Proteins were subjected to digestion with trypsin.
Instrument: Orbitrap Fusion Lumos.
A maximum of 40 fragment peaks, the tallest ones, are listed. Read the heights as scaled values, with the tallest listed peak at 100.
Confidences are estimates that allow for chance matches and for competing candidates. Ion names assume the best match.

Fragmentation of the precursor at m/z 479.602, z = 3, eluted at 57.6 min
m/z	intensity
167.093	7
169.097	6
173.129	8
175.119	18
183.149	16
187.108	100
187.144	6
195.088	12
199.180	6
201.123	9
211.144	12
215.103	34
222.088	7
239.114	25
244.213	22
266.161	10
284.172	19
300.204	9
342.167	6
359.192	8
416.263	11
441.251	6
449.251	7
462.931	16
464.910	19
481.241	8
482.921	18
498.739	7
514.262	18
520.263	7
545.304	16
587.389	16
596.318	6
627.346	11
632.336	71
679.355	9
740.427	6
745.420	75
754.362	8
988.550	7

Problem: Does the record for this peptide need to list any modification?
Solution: The answer is no.

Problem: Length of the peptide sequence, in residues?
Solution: Number of residues: 12.

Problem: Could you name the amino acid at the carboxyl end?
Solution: K = lysine.

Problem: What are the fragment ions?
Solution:
  284.172 y(2)
  514.262 y(4)
  627.346 y(5)
  740.427 y(6)
  988.550 y(8)
  239.114 b(2)
  449.251 b(4)
  596.318 b(5)
  266.161 y(2)-H2O
  679.355 b(6)-H2O

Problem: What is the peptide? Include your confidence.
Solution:
1) THPIFTLITEHK	99%

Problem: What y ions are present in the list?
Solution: y2, y4, y5, y6 and y8.

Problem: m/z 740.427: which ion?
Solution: The annotation at m/z 740.427 is y(6), which stands for the last 6 residues (LITEHK), charge 1+.

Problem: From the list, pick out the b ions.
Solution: b2, b4 and b5.

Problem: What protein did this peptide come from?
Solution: Uncharacterized protein (EHI_125940, C4LVX9), residues 99 to 110.